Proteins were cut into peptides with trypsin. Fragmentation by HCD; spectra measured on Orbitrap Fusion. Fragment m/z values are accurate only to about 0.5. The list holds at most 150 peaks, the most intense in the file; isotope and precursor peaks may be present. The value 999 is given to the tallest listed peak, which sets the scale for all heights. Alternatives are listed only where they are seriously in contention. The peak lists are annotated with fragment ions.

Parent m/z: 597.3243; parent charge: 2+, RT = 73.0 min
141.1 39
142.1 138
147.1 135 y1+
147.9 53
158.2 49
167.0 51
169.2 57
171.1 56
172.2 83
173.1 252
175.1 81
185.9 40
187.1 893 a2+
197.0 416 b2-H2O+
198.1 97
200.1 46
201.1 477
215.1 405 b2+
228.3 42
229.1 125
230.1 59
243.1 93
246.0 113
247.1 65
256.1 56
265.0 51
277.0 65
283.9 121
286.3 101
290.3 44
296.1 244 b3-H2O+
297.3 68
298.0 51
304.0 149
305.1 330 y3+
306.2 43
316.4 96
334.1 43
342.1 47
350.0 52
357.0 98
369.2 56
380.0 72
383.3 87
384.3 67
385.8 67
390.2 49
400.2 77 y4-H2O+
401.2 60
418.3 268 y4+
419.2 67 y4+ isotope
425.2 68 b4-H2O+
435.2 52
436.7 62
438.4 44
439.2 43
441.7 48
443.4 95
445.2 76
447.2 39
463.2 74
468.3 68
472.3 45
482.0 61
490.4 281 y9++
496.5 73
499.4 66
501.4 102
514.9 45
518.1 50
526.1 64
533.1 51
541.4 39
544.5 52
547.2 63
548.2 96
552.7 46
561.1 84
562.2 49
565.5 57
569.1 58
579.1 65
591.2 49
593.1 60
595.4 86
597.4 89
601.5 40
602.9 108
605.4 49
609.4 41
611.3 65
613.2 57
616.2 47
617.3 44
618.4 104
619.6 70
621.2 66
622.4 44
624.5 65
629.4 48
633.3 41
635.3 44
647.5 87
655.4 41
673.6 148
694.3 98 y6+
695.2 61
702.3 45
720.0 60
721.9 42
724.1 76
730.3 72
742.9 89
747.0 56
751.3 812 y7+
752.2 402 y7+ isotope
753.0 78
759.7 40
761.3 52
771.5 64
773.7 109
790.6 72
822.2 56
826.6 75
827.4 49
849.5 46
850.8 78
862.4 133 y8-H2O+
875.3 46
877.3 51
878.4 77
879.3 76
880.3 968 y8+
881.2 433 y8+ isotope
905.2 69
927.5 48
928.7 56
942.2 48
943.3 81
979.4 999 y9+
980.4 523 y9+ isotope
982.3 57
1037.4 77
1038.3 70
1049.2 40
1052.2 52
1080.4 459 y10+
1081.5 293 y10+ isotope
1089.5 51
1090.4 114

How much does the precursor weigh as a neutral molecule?
1192.634 Da. Working: subtract the proton mass 1.00728 from the m/z, then multiply by 2.

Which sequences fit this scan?
* ITVEGFEIGTK [secure]

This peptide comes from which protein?
Peptidase family T4 (HMPREF0389_01198, D6GSW1), residues 5 to 15.

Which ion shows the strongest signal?
The annotation at m/z 979.4 is y9+, which stands for the last 9 residues (VEGFEIGTK), charge 1+.

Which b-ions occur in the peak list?
b2.

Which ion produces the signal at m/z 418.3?
The peak at m/z 418.3 belongs to y4+, i.e. the last 4 residues (IGTK), charge 1+.